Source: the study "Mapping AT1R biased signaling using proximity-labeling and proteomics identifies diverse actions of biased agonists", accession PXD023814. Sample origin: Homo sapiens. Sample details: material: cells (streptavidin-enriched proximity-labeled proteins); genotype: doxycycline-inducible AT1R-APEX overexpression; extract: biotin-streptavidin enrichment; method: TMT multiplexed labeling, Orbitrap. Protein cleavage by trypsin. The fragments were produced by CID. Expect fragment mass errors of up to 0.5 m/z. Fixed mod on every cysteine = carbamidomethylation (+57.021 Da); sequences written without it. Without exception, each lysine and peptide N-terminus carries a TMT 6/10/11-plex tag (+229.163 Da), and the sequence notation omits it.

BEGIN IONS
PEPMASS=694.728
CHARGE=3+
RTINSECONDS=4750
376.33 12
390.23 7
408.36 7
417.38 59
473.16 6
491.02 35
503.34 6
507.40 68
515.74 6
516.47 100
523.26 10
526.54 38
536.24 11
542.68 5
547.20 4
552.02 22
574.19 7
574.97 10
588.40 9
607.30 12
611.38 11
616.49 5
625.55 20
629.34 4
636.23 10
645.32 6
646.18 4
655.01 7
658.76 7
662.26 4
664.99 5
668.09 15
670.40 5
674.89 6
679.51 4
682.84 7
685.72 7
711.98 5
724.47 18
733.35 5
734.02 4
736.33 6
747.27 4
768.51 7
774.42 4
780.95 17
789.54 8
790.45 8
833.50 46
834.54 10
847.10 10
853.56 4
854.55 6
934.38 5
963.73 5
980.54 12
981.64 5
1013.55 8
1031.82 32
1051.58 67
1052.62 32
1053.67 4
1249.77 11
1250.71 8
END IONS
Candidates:
1. IILTYFAPTPEACK, 99%
Modified residues: only the fixed ones
Formula: C92[13C]8H158N18[15N]2O25S
Theoretical neutral mass: 2081.1637 Da
Explained intensity: 67%
Backbone bonds with an ion: 8 of 13
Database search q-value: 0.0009
Species: Homo sapiens
Residues whose order the peaks leave open: I1-T4, Y5-F6, T9-P10
Explained peaks: y1 (376.33), y5++ or b5++ (417.38), b6++ (491.02), y7-H2O++ (507.40), y7++ (516.47), b7++ (526.54), y2 (536.24), y8++ (552.02), b8++ (574.97), y3 (607.30), y9++ or b9++ (625.55), b4 (670.40), y4 (736.33), y5 or b5 (833.50), y6 (934.38), b6 (980.54), b6 M+1 (981.64), y7 (1031.82), b7 (1051.58), b7 M+1 (1052.62), b9 or y9 (1249.77)